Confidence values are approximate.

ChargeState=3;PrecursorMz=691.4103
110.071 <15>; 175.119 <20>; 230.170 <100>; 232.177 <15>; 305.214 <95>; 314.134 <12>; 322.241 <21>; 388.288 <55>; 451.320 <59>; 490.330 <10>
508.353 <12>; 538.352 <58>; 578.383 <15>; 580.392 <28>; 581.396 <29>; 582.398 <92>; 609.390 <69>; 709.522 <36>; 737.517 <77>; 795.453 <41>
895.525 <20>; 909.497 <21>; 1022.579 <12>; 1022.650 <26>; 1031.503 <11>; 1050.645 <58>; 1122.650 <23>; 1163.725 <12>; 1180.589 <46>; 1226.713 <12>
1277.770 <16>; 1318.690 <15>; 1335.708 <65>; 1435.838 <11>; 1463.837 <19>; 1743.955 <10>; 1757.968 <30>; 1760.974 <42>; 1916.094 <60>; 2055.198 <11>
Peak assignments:
451.320  y1 +K(tmtpro)
538.352  y2 +S
609.390  y3 +A
795.453  y5 +GE
909.497  y6 +N
1022.579  y7 +L
1335.708  y10 +PSE
737.517  b1 +(tmtpro)-K(tmtpro)
1050.645  b4 +PSE
1163.725  b5 +L
1277.770  b6 +N
1463.837  b8 +GE
1318.690  y10-NH3
709.522  a1
1022.650  a4
1435.838  a8
314.134  internal-PSE
305.214  tag ion
ID: (tmtpro)-K(tmtpro)PSELNGEASK(tmtpro) 99%
Chemical formula: C72[13C]21H157N17[15N]6O28 | Theoretical neutral mass: 2071.2095 Da | Share of listed intensity explained: 51% | Protein: CD44 antigen (Cd44, P15379) | Protein positions: 731-741 | Species: Mus musculus | Precursor neutral mass: 2071.209 Da

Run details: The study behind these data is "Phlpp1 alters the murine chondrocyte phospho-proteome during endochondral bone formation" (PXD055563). Species sampled: Mus musculus. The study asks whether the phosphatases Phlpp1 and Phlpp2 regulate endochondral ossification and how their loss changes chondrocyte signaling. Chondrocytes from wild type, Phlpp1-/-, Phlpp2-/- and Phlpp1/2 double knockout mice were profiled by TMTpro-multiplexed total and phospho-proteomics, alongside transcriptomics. Recorded for this sample: material: chondrocytes; extract: total protein (unenriched); fraction: 08. The peptides come from proteins digested with trypsin. The data come from Orbitrap Fusion Lumos.